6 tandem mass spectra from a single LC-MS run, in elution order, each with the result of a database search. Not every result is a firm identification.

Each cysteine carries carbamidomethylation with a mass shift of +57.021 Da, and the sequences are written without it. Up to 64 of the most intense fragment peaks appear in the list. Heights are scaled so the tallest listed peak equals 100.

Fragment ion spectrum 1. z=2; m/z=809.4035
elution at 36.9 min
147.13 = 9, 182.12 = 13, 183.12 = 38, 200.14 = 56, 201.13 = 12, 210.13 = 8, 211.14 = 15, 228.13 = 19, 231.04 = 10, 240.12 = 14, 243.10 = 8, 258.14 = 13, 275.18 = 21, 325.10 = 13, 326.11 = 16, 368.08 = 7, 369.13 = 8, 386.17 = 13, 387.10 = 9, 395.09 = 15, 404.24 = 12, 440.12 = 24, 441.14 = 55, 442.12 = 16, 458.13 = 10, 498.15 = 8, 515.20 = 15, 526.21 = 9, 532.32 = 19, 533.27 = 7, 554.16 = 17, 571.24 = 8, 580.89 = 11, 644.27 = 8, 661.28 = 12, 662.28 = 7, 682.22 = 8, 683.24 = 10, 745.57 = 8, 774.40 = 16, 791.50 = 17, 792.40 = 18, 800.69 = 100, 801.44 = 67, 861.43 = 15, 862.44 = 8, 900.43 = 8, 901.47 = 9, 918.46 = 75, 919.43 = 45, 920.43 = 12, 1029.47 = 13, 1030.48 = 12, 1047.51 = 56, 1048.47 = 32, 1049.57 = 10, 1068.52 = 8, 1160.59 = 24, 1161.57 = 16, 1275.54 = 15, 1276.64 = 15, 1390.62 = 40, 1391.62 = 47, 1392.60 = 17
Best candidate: QVDDLEGSLEQEKK, very strong
Calculated monoisotopic mass: 1616.7893 Da
Matched intensity: 72%
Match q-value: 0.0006
Marked peaks:
y(1)	147.13
a(2)	200.14
b(2)-18	210.13
b(2)-17	211.14
b(2)	228.13
y(2)-17	258.14
y(2)	275.18
b(3)-18	325.10
b(3)-17	326.11
y(3)-18	386.17
y(3)	404.24
b(4)-18	440.12
b(4)-17	441.14
b(4)-17+i	442.12
b(4)	458.13
y(4)-17 or y(9)-18^2	515.20
y(4)	532.32
y(4)+i	533.27
b(5)-17	554.16
b(5)	571.24
y(10)^2	580.89
y(5)-17	644.27
y(5)	661.28
b(6)-18	682.22
b(6)-17	683.24
y(13)^2	745.57
y(6)	774.40
precursor-18^2	800.69
y(7)	861.43
y(7)+i	862.44
y(8)-18	900.43
y(8)-17	901.47
y(8)	918.46
y(8)+i	919.43
y(9)-18	1029.47
y(9)	1047.51
y(9)+i	1048.47
b(10)-18	1068.52
y(10)	1160.59
y(10)+i	1161.57
y(11)	1275.54
y(11)+i	1276.64
y(12)	1390.62

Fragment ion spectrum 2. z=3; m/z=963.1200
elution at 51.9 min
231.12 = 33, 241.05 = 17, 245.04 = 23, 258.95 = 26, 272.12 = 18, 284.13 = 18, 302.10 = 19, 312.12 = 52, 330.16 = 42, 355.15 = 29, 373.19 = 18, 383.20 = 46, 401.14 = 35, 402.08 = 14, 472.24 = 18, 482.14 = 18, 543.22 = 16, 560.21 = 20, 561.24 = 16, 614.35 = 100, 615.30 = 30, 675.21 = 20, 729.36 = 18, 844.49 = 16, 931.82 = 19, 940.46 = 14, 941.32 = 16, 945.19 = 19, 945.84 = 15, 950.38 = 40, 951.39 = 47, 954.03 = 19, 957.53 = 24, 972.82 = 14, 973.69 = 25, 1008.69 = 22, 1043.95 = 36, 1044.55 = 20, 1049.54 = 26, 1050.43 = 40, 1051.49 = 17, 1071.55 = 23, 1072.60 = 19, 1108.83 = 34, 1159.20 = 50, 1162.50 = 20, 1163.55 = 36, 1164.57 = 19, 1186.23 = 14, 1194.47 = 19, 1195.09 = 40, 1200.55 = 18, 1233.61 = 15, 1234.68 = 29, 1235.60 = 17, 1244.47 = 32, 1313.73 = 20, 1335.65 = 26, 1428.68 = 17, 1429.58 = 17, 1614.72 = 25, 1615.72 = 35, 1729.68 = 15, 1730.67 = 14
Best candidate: EEAAVATEAASQN[Deamidated]GEDLENLDDPEKLK, strong
Calculated monoisotopic mass: 2886.3254 Da
Matched intensity: 57%
Marked peaks:
a(2)	231.12
b(2)-18	241.05
b(2) or y(4)^2	258.95
a(3)	302.10
b(3)-18	312.12
b(3)	330.16
a(4)	373.19
b(4)-18	383.20
b(4)	401.14
a(5) or b(10)^2	472.24
b(5)-18	482.14
a(6)	543.22
y(5)	614.35
y(5)+i	615.30
y(6)	729.36
y(7) or b(17)^2	844.49
y(8)-17	940.46
y(8)	957.53
y(17)^2	972.82
y(18)^2	1008.69
y(19)^2	1043.95
y(9)	1071.55
y(9)+i	1072.60
y(20)^2	1108.83
y(21)^2	1159.20
b(23)^2 or y(22)-17^2	1186.23
y(22)^2	1194.47
y(10)	1200.55
y(23)^2	1244.47
y(11)	1313.73
y(12)	1428.68
y(12)+i	1429.58
y(14)	1614.72
y(15)	1729.68
y(15)+i	1730.67

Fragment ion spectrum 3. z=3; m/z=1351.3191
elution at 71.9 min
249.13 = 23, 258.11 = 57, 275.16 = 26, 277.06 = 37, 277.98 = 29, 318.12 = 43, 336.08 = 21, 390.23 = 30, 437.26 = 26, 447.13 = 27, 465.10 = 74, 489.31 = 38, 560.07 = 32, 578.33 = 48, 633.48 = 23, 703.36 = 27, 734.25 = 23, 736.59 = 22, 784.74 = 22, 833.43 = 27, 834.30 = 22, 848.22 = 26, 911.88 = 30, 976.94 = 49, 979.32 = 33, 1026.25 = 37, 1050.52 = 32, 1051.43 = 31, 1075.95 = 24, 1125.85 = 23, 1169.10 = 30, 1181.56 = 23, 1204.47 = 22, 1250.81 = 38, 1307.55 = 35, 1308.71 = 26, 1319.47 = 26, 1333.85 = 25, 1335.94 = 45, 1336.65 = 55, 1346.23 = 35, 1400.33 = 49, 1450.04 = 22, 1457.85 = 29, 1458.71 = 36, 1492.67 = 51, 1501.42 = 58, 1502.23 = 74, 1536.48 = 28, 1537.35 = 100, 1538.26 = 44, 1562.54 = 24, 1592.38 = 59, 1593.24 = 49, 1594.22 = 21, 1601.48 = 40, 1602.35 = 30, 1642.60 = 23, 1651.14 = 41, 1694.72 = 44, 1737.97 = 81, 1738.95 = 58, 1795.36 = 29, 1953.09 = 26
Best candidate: STFEISSVQASDEGNYSVVVEN[Deamidated]SEGKQEAEFTLTIQK, very weak; else STFEISSVQASDEGNYSVVVENSEGKQ[Deamidated]EAEFTLTIQK, very weak
The site of the modification is ambiguous.
Marked peaks for the leading candidate:
y(2)	275.16
b(3)-18	318.12
b(3)	336.08
a(4)	437.26
b(4)-18	447.13
b(4)	465.10
y(4)	489.31
b(5)	578.33
y(6)	703.36
b(7)-18	734.25
b(8)-18 or y(7)-17	833.43
y(17)^2	976.94
y(8) or b(9)	979.32
y(18)^2	1026.25
y(9) or b(10)	1050.52
y(19)^2	1075.95
y(20)^2	1125.85
y(21)^2	1169.10
y(22)^2	1250.81
y(11)	1307.55
y(11)+i	1308.71
y(24)^2	1336.65
y(13)	1492.67
b(28)^2 or y(27)^2	1501.42
y(28)^2 or b(29)^2	1537.35
y(29)^2 or b(30)^2	1601.48
y(30)^2	1651.14
y(31)^2	1694.72
y(32)^2	1737.97
y(17)	1953.09

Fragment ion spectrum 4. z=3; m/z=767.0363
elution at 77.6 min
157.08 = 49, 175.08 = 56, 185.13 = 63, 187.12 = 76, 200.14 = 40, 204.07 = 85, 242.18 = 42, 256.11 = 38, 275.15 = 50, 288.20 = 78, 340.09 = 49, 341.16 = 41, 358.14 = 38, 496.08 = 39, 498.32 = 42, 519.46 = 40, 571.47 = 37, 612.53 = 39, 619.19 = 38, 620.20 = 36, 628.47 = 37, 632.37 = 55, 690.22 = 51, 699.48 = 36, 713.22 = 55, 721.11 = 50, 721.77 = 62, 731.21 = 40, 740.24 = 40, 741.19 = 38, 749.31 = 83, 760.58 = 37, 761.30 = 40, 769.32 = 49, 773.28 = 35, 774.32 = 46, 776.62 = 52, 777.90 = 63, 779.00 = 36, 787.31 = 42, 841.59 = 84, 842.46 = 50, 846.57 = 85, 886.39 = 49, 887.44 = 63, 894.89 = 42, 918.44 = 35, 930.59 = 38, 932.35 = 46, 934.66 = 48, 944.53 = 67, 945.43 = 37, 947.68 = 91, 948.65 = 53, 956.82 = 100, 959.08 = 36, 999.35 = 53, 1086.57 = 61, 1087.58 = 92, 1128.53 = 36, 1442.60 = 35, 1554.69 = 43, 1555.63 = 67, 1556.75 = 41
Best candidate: no reliable match

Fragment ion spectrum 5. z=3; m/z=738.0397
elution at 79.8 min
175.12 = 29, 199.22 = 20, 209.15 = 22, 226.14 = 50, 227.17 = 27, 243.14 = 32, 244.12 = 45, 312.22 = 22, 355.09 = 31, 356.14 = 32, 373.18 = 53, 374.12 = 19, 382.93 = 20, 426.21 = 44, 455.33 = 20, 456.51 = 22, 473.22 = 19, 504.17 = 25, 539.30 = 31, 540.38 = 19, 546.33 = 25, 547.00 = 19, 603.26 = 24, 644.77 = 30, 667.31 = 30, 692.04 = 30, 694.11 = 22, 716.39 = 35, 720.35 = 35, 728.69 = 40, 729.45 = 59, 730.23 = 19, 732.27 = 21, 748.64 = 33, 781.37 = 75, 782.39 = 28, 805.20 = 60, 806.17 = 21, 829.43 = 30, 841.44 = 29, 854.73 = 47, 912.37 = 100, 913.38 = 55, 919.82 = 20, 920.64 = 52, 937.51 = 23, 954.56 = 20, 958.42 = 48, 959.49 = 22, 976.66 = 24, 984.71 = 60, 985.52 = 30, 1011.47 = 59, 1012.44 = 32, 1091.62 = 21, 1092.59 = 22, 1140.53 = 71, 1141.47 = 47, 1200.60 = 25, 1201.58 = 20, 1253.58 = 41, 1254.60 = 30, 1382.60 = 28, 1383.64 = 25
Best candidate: DKEMVLLEIEVMN[Deamidated]QLNHR, weak; else DKEMVLLEIEVMNQLNHR with an M+1 precursor, very weak
The extra dalton could be deamidation or an isotope peak.
Marked peaks for the leading candidate:
y(1)	175.12
b(2)-18	226.14
b(2)	244.12
y(2)	312.22
b(3)-17	356.14
b(3)	373.18
b(3)+i	374.12
y(3)	426.21
b(4)	504.17
y(4)	539.30
b(5)	603.26
y(5)	667.31
b(6)	716.39
precursor-18^3	732.27
y(12)^2	748.64
y(6)	782.39
y(13)^2	805.20
b(7)	829.43
y(14)^2	854.73
y(7)	913.38
y(15)^2	920.64
b(8)	958.42
b(8)+i	959.49
b(10)	1200.60
b(10)+i	1201.58

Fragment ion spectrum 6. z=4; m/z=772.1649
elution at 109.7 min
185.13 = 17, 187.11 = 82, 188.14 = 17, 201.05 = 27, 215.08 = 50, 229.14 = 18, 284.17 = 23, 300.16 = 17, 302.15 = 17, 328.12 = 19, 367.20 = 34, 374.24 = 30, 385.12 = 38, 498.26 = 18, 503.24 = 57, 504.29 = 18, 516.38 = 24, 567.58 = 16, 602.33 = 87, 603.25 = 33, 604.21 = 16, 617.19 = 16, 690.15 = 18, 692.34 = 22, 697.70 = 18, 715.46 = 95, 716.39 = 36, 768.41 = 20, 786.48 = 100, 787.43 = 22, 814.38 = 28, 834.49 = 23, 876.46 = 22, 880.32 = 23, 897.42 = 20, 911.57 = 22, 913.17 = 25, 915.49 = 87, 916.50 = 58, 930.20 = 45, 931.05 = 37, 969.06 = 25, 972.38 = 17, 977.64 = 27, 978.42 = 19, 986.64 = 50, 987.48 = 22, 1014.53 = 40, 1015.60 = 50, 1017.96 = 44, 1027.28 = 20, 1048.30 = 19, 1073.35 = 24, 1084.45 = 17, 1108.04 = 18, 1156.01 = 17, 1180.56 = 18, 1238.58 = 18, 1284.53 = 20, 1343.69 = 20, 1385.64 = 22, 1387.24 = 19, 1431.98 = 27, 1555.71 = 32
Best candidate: TLSTIATSTDAASVVHSTDLVVEAIVENLK with an M+1 precursor, strong
Calculated monoisotopic mass: 3083.6238 Da
Matched intensity: 59%
Marked peaks:
a(2)	187.11
b(2)	215.08
b(3)-18	284.17
b(3)	302.15
y(3)	374.24
b(4)-18	385.12
b(5)-18	498.26
y(4)	503.24
y(4)+i	504.29
b(5)	516.38
y(5)	602.33
y(5)+i	603.25
y(6)	715.46
y(6)+i	716.39
y(7)-18	768.41
y(7)	786.48
y(7)+i	787.43
b(9)	876.46
y(8)-18	897.42
y(8)	915.49
y(8)+i	916.50
b(19)^2	930.20
b(20)-18^2	977.64
b(20)^2	986.64
y(9)	1014.53
b(21)-18^2	1027.28
y(22)^2	1156.01
b(16)	1555.71

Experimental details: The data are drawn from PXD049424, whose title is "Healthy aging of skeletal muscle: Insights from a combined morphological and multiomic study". The sample originates from Homo sapiens. Sample conditions: material: skeletal muscle biopsy; clinical group: healthy (no neuromuscular disorder); extract: whole tissue protein lysate, tryptic digest. Proteolysis: trypsin. Fragmentation by HCD; spectra measured on Orbitrap Fusion Lumos. Fragment masses are of low resolution, good to about 0.5 m/z.